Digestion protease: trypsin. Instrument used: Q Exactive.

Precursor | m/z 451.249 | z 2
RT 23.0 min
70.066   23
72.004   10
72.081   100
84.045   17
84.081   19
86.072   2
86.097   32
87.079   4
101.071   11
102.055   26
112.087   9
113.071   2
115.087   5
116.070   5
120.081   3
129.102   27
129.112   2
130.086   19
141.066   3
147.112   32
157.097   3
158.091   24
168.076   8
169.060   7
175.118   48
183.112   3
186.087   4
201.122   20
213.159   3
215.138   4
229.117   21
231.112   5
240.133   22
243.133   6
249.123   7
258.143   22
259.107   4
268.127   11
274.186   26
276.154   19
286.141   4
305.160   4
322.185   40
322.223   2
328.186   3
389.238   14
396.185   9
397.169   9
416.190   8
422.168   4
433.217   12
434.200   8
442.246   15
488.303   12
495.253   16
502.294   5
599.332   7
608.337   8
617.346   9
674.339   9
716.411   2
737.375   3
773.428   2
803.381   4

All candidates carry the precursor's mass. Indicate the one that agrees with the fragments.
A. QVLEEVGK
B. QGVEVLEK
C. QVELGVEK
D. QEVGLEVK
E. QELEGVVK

Candidate B: QGVEVLEK.

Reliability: 0.99
Fragment assignments: 147.112 is y1; 276.154 is y2; 389.238 is y3; 488.303 is y4; 617.346 is y5; 716.411 is y6; 773.428 is y7; 186.087 is b2; 129.102 is y1-H2O; 130.086 is y1-NH3; 258.143 is y2-H2O; 599.332 is y5-H2O; 168.076 is b2-H2O; 169.060 is b2-NH3; 268.127 is b3-NH3; 396.185 is b4-H2O; 397.169 is b4-NH3; 495.253 is b5-H2O; 608.337 is b6-H2O; 737.375 is b7-H2O; 101.071 is a1; 158.091 is a2; 442.246 is precursor-H2O++; 157.097 is int GV; 201.122 is int VE-CO; 213.159 is int VL; 215.138 is int LE-CO; 229.117 is int VE; 243.133 is int LE; 328.186 is int VEV; 72.081 is imm(V); 84.045 is imm(E-H2O); 84.081 is imm(K-NH3); 86.097 is imm(L/I); 102.055 is imm(E)